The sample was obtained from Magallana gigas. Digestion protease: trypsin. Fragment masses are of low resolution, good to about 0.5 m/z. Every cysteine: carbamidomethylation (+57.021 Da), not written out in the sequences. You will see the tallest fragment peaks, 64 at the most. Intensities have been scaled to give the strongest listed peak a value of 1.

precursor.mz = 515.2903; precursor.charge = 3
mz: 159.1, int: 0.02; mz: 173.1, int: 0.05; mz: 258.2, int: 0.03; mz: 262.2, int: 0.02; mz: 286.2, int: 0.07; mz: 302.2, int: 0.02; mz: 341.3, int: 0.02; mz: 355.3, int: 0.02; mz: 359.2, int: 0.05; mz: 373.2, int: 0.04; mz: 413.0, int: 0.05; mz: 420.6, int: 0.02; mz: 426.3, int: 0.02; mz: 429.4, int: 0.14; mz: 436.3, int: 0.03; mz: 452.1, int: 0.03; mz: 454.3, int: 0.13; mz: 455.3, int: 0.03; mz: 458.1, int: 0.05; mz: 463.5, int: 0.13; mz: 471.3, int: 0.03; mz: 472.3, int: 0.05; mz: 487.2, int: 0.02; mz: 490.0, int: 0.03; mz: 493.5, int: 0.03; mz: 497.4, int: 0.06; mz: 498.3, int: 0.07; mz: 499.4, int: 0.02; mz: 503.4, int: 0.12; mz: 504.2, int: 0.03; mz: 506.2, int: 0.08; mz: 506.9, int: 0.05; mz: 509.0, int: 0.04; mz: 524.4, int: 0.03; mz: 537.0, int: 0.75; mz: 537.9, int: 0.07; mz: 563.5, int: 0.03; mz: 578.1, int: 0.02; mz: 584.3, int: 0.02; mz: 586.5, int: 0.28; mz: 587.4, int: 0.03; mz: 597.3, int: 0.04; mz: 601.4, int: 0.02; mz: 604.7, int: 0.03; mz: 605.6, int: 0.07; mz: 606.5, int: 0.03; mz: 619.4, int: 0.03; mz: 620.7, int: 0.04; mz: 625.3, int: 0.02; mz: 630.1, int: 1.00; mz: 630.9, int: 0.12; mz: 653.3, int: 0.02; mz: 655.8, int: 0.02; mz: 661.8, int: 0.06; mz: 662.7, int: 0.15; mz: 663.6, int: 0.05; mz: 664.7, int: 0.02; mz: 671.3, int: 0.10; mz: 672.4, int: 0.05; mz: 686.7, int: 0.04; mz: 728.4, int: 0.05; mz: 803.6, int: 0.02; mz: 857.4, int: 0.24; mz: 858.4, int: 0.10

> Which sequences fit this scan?
DGLSVFTVPLPSRR [0.99]

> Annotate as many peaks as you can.
y7^2 = 413.0, y8^2 = 463.5, y9^2 = 537.0, y10^2 = 586.5, y11^2 = 630.1, b2 = 173.1, b3 = 286.2, b4 = 373.2, b5 = 472.3, b6 = 619.4, b10-H2O^2 = 506.2, b5-H2O or y8-H2O^2 = 454.3

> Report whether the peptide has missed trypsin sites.
1 left uncut: after R13.